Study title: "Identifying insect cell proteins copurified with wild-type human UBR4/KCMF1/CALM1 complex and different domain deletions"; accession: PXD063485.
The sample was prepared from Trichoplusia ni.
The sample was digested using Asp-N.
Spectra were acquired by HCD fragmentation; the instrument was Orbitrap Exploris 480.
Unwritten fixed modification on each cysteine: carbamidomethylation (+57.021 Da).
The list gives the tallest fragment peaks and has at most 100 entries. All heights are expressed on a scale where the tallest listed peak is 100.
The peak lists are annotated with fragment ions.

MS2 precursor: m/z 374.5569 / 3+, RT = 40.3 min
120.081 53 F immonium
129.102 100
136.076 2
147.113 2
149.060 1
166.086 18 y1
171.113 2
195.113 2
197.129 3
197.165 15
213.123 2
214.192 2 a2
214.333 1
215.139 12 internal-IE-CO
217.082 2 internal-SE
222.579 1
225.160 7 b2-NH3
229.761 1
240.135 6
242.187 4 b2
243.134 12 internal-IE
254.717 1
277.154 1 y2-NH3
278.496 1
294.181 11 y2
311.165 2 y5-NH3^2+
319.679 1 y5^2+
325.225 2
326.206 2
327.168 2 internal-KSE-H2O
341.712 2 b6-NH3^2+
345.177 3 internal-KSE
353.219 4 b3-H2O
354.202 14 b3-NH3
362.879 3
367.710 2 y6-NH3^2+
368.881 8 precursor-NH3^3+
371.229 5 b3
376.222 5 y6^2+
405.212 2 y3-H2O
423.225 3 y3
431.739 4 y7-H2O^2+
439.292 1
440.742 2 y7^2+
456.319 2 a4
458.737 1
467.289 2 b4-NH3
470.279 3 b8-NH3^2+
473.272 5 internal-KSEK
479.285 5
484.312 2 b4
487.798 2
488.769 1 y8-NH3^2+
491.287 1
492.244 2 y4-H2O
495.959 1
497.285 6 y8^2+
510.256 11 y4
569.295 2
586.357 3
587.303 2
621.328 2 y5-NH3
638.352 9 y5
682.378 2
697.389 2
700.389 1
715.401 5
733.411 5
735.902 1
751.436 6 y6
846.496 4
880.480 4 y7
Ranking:
#1 KIEIKSEKF, 0.99
Formula: C52H88N12O15 | Bonds covered: 8 of 8 | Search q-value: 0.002 | Protein match: Uncharacterized protein LOC113496134 (LOC113496134, A0A7E5VRY9) | Location: 863-871 | Termini: one end was not made by the enzyme | Residues whose order the peaks leave open: none